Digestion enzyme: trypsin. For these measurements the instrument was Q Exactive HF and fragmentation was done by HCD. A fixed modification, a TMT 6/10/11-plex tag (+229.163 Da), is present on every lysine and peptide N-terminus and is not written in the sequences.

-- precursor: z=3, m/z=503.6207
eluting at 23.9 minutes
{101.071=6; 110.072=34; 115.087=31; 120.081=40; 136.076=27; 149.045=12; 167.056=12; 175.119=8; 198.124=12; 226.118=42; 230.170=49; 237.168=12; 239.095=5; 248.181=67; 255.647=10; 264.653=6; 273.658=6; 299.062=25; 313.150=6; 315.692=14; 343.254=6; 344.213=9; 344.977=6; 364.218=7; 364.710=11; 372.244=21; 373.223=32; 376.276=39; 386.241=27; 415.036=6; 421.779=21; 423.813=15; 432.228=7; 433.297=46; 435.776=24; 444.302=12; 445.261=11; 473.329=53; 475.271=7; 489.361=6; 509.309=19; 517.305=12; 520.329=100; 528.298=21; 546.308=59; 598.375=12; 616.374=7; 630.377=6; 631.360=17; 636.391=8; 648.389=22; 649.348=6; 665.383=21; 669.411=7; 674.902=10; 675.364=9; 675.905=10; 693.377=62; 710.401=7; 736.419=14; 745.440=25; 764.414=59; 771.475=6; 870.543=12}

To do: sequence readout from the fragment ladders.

Precursor neutral mass is 1507.840 Da (m/z 503.6207, charge state 3+).

The y ions, taken from the C-terminus, build up from water plus a proton (19.018):
y1 376.276: +357.258 = K(+229.16)
y2 433.297: +57.021 = G
y3 520.329: +87.032 = S
y4 648.389: +128.060 = Q
y5 745.440: +97.051 = P
Taking the last y ion from MH+ leaves 763.41 = an unresolved gap

b fragments, read from the N-terminus, starting with one proton (1.007):
b1 344.213: +343.206 = N with the terminal +229.16
b2 445.261: +101.048 = T
b3 546.308: +101.047 = T
b4 693.377: +147.069 = F
b5 764.414: +71.037 = A

The matched peptide reads NTTFAPQSGK and has a calculated mass of 1507.840 Da.

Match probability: 0.99
Interpreted peaks:
376.28: y1
433.30: y2
520.33: y3
648.39: y4
745.44: y5
373.22: y5++
344.21: b1
445.26: b2
546.31: b3
693.38: b4
764.41: b5
630.38: y4-H2O
631.36: y4-NH3
315.69: y4-H2O++
364.22: y5-H2O++
364.71: y5-NH3++
528.30: b3-H2O
675.36: b4-H2O
665.38: a4
736.42: a5
198.12: PQ-CO internal
226.12: PQ internal
313.15: PQS internal
101.07: imm. Q
120.08: imm. F
230.17: cleaved tag